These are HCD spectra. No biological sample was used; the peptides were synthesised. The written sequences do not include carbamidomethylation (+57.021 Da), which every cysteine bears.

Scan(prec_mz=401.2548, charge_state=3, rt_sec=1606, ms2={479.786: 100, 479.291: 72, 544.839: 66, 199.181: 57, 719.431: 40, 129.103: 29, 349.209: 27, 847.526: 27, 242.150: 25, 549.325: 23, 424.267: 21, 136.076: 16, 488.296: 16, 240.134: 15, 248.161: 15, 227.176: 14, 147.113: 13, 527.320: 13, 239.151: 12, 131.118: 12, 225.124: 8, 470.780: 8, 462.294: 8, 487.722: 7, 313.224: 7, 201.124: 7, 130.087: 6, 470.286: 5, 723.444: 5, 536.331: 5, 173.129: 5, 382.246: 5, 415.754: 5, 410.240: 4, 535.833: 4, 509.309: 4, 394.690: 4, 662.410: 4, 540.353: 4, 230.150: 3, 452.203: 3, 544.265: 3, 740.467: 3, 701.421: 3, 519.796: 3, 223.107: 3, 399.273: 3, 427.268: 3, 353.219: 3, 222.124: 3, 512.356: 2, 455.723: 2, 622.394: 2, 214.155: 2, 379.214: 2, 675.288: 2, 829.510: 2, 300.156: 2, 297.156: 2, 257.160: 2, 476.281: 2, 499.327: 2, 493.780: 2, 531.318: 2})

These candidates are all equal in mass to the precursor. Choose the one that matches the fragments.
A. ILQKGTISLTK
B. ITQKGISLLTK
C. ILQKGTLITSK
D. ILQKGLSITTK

D fits best.

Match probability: 0.99
Fragment ions:
m/z 129.103: y1-H2O
m/z 130.087: y1-NH3
m/z 147.113: y1
m/z 173.129: internal LS-CO
m/z 199.181: a2
m/z 201.124: internal LS
m/z 214.155: internal LQ-CO
m/z 227.176: b2
m/z 230.150: y2-H2O
m/z 242.150: internal LQ
m/z 248.161: y2
m/z 257.160: internal QK
m/z 349.209: y3
m/z 415.754: y8-NH3++
m/z 424.267: y8++
m/z 427.268: internal LQKG
m/z 462.294: y4
m/z 479.291: y9-H2O++
m/z 479.786: y9-NH3++
m/z 488.296: y9++
m/z 512.356: a5
m/z 531.318: y5-H2O
m/z 535.833: y10-H2O++
m/z 536.331: y10-H2O++ 13C
m/z 540.353: b5
m/z 544.839: y10++
m/z 549.325: y5
m/z 662.410: y6
m/z 701.421: y7-H2O
m/z 719.431: y7
m/z 723.444: b7-NH3
m/z 740.467: b7
m/z 829.510: y8-H2O
m/z 847.526: y8